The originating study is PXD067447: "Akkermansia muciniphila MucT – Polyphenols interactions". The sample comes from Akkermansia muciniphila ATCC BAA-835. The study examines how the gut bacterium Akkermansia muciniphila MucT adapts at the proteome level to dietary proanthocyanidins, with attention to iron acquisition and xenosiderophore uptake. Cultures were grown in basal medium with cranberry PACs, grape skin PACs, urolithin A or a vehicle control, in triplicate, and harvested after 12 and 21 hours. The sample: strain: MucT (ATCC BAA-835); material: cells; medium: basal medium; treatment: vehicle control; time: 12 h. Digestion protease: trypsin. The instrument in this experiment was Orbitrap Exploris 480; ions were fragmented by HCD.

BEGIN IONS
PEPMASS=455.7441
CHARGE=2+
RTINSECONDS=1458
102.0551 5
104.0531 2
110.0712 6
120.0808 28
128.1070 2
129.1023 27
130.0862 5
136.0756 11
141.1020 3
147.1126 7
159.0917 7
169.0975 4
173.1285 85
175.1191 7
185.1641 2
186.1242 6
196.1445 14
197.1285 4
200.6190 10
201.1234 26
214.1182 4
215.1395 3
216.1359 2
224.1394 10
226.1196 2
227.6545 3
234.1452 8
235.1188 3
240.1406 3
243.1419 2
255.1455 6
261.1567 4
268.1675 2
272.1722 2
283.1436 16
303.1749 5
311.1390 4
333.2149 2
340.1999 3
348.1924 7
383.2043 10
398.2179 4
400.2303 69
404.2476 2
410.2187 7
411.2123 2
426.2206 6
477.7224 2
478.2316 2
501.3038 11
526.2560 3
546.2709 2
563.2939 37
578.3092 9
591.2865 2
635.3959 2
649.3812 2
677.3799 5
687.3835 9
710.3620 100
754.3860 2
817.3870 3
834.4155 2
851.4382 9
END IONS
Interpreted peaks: 120.0808 (imm F) | 136.0756 (imm Y) | 141.1020 (int. PA-28) | 169.0975 (int. PA) | 173.1285 (a(2)) | 175.1191 (y(1)) | 200.6190 (y(4)^2+) | 201.1234 (b(2)) | 226.1196 (int. PAG) | 283.1436 (int. FY-28) | 303.1749 (y(3)) | 311.1390 (int. FY) | 348.1924 (b(3)) | 383.2043 (y(4)-17) | 400.2303 (y(4)) | 546.2709 (y(5)-17) | 563.2939 (y(5)) | 710.3620 (y(6))
ID: SIFYPAGR - confident, 98%
PTMs: none
Formula: C43H63N11O11
Monoisotopic mass: 909.4709 Da
Mass error: +3.1 ppm
Share of listed intensity explained: 65%
Backbone bonds with an ion: 5 of 7
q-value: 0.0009
Protein: Uncharacterized protein (Amuc_0743, B2UQ44)
Protein positions: 121-128
Taxon: Akkermansia muciniphila
Neutral mass: 909.474 Da
Residues the ladder does not order: S1-I2, A6-G7